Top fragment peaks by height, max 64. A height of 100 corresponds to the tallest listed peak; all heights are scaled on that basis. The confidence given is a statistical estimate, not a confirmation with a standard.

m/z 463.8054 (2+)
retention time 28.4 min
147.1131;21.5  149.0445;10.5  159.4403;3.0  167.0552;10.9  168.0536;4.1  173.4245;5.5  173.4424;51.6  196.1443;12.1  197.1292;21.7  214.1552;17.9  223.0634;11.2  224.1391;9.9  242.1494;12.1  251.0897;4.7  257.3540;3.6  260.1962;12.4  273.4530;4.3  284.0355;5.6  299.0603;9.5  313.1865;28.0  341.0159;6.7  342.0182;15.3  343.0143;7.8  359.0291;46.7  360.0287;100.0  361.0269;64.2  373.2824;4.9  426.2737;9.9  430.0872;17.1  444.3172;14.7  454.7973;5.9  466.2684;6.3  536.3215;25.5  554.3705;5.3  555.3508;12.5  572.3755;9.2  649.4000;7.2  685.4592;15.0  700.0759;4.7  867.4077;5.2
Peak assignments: y1 = 147.1131, y2 = 260.1962, y3 = 373.2824, y4 = 444.3172, y5 = 572.3755, y6 = 685.4592, b2 = 242.1494, y5-NH3 = 555.3508, b2-H2O = 224.1391, b4-NH3 = 466.2684, b5-H2O = 536.3215, b6-H2O = 649.4000, a2 = 214.1552, parent-H2O^2 = 454.7973, int(IQA) = 313.1865, int(IIQA) = 426.2737
Assignment: QIIQAIIK
Est. probability: 99%
Chemical formula: C43H79N11O11
Precursor mass error: +0.2 ppm
Bonds covered: 6 of 7
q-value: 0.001
Protein match: Transcriptional regulator, LytR family (CD630_27660, Q183K3)
Protein positions: 222-229
Species: Clostridioides difficile

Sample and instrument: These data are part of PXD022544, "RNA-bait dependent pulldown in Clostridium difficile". The analysed material came from Clostridioides difficile 630. Sample conditions: strain: 630; material: cell lysate; extract: RNA-bait pull-down eluate (streptavidin beads). Digestion was done with trypsin. Mass spectrometer: Orbitrap Fusion. Fragmentation method: HCD.